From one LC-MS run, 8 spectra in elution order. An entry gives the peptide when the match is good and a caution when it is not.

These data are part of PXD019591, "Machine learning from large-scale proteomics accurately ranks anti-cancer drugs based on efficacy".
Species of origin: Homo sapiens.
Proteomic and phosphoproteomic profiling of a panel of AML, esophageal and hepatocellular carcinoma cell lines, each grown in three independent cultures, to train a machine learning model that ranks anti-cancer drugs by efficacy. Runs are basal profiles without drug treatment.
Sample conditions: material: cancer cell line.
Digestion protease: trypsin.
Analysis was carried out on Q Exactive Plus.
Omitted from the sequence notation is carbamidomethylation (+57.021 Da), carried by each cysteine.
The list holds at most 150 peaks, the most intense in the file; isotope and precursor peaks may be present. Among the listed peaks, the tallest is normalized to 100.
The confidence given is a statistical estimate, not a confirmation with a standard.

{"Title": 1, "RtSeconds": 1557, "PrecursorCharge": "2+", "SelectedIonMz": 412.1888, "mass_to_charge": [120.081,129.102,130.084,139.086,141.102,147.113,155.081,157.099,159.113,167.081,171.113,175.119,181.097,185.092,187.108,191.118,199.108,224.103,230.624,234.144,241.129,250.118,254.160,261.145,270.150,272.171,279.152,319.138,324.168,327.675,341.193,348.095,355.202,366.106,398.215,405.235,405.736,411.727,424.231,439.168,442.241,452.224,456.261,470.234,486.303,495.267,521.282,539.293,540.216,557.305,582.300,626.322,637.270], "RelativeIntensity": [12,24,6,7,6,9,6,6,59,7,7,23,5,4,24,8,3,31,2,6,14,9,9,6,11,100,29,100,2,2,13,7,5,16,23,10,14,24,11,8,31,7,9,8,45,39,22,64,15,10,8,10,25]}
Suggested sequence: VSPTS[Phospho]PR, 0.99
Protein: A-kinase anchor protein 11 (AKAP11, Q9UKA4)
Residues the ladder does not order: V1-S2
Peak assignments:
- 159.113: a2
- 167.081: internal-SP-H2O
- 171.113: internal-PT-CO
- 175.119: y1
- 181.097: internal-PT-H2O
- 185.092: internal-SP
- 187.108: b2
- 199.108: internal-PT
- 254.160: y2-H2O
- 270.150: y5-H3PO4++
- 272.171: y2
- 319.138: y5++
- 341.193: y3-H3PO4
- 348.095: internal-PTS[Phospho]-H2O
- 366.106: internal-PTS[Phospho]
- 439.168: y3
- 442.241: y4-H3PO4
- 539.293: y5-H3PO4
- 540.216: y4
- 626.322: y6-H3PO4
- 637.270: y5

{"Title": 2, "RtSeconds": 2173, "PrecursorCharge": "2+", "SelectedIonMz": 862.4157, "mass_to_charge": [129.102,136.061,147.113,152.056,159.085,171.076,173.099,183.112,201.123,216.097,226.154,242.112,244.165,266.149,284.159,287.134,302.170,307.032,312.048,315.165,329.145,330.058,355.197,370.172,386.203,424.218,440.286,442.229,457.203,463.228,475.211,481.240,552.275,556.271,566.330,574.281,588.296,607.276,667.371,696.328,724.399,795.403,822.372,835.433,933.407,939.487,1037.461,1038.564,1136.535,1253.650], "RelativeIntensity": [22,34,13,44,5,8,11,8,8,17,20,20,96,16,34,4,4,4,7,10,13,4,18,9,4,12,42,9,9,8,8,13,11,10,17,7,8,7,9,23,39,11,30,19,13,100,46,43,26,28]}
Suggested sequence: ISTASQVSQGTGS[Phospho]PVPK, 0.98
Protein: YEATS domain-containing protein 2 (YEATS2, Q9ULM3)
Residues the ladder does not order: I1-S2, A4-Q6, S8-Q9, G10-S13, P14-V15
Peak assignments:
- 129.102: y1-H2O
- 147.113: y1
- 183.112: b2-H2O
- 201.123: b2
- 216.097: internal-SQ
- 226.154: y2-H2O
- 244.165: y2
- 284.159: b3-H2O
- 287.134: internal-ASQ
- 302.170: b3
- 315.165: internal-SQV
- 355.197: b4-H2O
- 386.203: internal-ASQV
- 440.286: y4
- 442.229: b5-H2O
- 566.330: y6-H3PO4
- 588.296: b6
- 667.371: y7-H3PO4
- 724.399: y8-H3PO4
- 822.372: y8
- 933.407: y9-NH3
- 939.487: y10-H3PO4
- 1037.461: y10
- 1136.535: y11
- 1253.650: y13-H3PO4

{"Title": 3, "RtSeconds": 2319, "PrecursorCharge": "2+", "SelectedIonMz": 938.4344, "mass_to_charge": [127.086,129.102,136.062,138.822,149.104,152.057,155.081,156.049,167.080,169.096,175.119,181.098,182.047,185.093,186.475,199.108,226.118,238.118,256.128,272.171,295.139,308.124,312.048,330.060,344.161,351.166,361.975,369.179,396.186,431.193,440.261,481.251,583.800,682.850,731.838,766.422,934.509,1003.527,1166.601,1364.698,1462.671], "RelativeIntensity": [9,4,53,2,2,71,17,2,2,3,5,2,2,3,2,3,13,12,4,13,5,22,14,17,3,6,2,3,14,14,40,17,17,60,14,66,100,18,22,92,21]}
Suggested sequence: GPASTPTYS[Phospho]PAPTQPAPR, 0.99
Protein: Coiled-coil and C2 domain-containing protein 1A (CC2D1A, Q6P1N0)
Residues the ladder does not order: G1-P2, S4-T5, P6-S9, P10-A11, P12-Q14, P15-A16
Peak assignments:
- 127.086: a2
- 155.081: b2
- 169.096: internal-PA
- 175.119: y1
- 181.098: internal-TP-H2O
- 199.108: internal-TP
- 226.118: b3
- 238.118: internal-PAS-H2O
- 256.128: internal-PAS
- 272.171: y2
- 295.139: b4-H2O
- 396.186: b5-H2O
- 440.261: y4
- 583.800: y11-H3PO4++
- 682.850: y13-H3PO4++
- 731.838: y13++
- 766.422: y7
- 934.509: y9
- 1003.527: y10-H3PO4
- 1166.601: y11-H3PO4
- 1364.698: y13-H3PO4
- 1462.671: y13

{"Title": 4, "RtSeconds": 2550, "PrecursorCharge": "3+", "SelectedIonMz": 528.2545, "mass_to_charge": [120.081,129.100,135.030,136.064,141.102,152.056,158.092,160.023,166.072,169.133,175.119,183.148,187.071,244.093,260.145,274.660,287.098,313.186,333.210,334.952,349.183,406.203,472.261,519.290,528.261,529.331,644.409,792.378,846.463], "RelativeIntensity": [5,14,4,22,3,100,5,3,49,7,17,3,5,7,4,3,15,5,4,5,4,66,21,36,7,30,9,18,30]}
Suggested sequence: LAQTT[Phospho]PVDSALGSSR, 0.70; LAQT[Phospho]TPVDSALGSSR, 0.20
Protein: DNA-binding protein RFX7 (RFX7, Q2KHR2)
Peak assignments (best match):
- 158.092: y1-NH3
- 175.119: y1
- 260.145: y5++
- 313.186: b3
- 349.183: y3
- 406.203: y4
- 519.290: y5
- 792.378: y8

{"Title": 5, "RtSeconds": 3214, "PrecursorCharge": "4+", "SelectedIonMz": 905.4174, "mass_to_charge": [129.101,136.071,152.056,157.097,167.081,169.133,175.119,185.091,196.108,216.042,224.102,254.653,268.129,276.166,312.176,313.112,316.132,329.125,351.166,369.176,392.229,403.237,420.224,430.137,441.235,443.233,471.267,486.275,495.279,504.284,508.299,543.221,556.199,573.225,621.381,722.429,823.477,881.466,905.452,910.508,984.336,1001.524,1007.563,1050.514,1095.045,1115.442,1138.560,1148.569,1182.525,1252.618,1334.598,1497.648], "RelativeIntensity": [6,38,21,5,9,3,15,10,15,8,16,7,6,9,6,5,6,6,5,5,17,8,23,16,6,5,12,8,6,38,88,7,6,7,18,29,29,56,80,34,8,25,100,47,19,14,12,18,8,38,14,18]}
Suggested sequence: AGDNSQS[Phospho]VYIPMSPGAHHFDSLGYPSTTLPVHR, 0.55; AGDNSQSVY[Phospho]IPMSPGAHHFDSLGYPSTTLPVHR, 0.25; AGDNS[Phospho]QSVYIPMSPGAHHFDSLGYPSTTLPVHR, 0.10
Protein: GRB2-associated-binding protein 2 (GAB2, Q9UQC2)
Peak assignments (best match):
- 157.097: internal-SP-CO
- 167.081: internal-SP-H2O
- 175.119: y1
- 185.091: internal-SP
- 254.653: y4++
- 312.176: y2
- 316.132: internal-PMS
- 403.237: y7-H2O++
- 430.137: internal-S[Phospho]VY
- 495.279: y9-H2O++
- 504.284: y9++
- 508.299: y4
- 543.221: internal-S[Phospho]VYI
- 556.199: b6-NH3
- 573.225: b6
- 621.381: y5
- 722.429: y6
- 823.477: y7
- 910.508: y8
- 984.336: b9-H2O
- 1007.563: y9
- 1095.045: y20++
- 1115.442: b10
- 1138.560: y21++
- 1252.618: y23++

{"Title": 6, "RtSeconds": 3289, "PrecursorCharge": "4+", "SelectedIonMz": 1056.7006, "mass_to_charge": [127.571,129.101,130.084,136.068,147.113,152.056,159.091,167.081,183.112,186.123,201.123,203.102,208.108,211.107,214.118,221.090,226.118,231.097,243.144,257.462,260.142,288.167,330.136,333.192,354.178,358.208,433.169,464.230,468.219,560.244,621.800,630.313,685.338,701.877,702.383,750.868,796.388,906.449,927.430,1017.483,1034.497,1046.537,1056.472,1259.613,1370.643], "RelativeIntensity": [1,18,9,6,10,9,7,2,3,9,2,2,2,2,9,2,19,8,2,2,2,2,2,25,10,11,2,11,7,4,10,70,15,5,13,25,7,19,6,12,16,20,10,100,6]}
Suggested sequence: YGTELNQGDMKPPS[Phospho]YDSDEGNETEVQPQQNSQLMWK, 0.20; YGTELNQGDMKPPSYDS[Phospho]DEGNETEVQPQQNSQLMWK, 0.20; YGT[Phospho]ELNQGDMKPPSYDSDEGNETEVQPQQNSQLMWK, 0.10; YGTELNQGDMKPPSYDSDEGNET[Phospho]EVQPQQNSQLMWK, 0.10
Peak assignments (best match):
- 129.101: y1-H2O
- 130.084: y1-NH3
- 147.113: y1
- 159.091: W immonium
- 203.102: internal-TE-CO
- 221.090: b2
- 226.118: internal-QP
- 231.097: internal-TE
- 260.142: internal-MK
- 333.192: y2
- 354.178: internal-QPQ
- 433.169: b4-H2O
- 464.230: y3
- 468.219: internal-PQQN
- 621.800: y10-NH3++
- 630.313: y10++
- 685.338: y11-H2O++
- 906.449: y7
- 1017.483: y8-NH3
- 1034.497: y8
- 1259.613: y10
- 1370.643: y11-NH3

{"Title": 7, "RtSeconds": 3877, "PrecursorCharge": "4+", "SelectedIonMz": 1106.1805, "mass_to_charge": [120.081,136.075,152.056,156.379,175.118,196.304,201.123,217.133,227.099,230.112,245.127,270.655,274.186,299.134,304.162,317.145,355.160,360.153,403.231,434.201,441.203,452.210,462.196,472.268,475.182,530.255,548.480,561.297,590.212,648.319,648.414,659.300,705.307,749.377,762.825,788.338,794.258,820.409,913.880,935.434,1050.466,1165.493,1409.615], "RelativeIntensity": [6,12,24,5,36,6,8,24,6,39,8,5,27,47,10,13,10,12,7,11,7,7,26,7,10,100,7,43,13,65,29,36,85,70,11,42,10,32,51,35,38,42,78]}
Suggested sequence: TQSYPTDWS[Phospho]DDESNNPFSSTDANGDSNPFDDDATSGTEVR, 0.25; TQSYPTDWSDDES[Phospho]NNPFSSTDANGDSNPFDDDATSGTEVR, 0.15; TQSYPTDWSDDESNNPFS[Phospho]STDANGDSNPFDDDATSGTEVR, 0.10; TQSYPTDWSDDESNNPFSS[Phospho]TDANGDSNPFDDDATSGTEVR, 0.10
Peak assignments (best match):
- 120.081: F immonium
- 136.075: Y immonium
- 175.118: y1
- 217.133: internal-PF-CO
- 230.112: b2
- 245.127: internal-PF
- 274.186: y2
- 299.134: b3-H2O
- 317.145: b3
- 360.153: internal-PFD
- 403.231: y3
- 462.196: b4-H2O
- 475.182: internal-PFDD
- 561.297: y5
- 705.307: y13++
- 749.377: y7
- 820.409: y8
- 935.434: y9
- 1050.466: y10
- 1165.493: y11
- 1409.615: y13

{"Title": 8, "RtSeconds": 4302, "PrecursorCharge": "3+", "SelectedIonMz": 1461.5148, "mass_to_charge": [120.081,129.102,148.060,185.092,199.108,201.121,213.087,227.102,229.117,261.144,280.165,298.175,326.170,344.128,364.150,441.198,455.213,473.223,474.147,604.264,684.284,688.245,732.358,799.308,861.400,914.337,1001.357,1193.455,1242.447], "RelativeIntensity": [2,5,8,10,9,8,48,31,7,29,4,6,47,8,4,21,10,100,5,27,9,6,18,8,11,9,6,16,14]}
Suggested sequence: FSEMMNNM[Oxidation]GGDEDVDLPEVDGADDDS[Phospho]QDS[Phospho]DDEKMPDLE, 0.20; FSEMM[Oxidation]NNMGGDEDVDLPEVDGADDDS[Phospho]QDS[Phospho]DDEKMPDLE, 0.20; FSEM[Oxidation]MNNMGGDEDVDLPEVDGADDDS[Phospho]QDS[Phospho]DDEKMPDLE, 0.15
Peak assignments (best match):
- 120.081: F immonium
- 148.060: y1
- 185.092: internal-PD-CO
- 199.108: internal-PE-CO
- 201.121: internal-DL-CO
- 213.087: internal-PD
- 227.102: internal-PE
- 229.117: internal-DL
- 261.144: y2
- 326.170: internal-DLP
- 344.128: internal-MPD
- 364.150: b3
- 441.198: internal-PEVD
- 455.213: y4-H2O
- 473.223: y4
- 604.264: y5
- 732.358: y6
- 861.400: y7
- 1001.357: b8
- 1242.447: y22-H3PO4++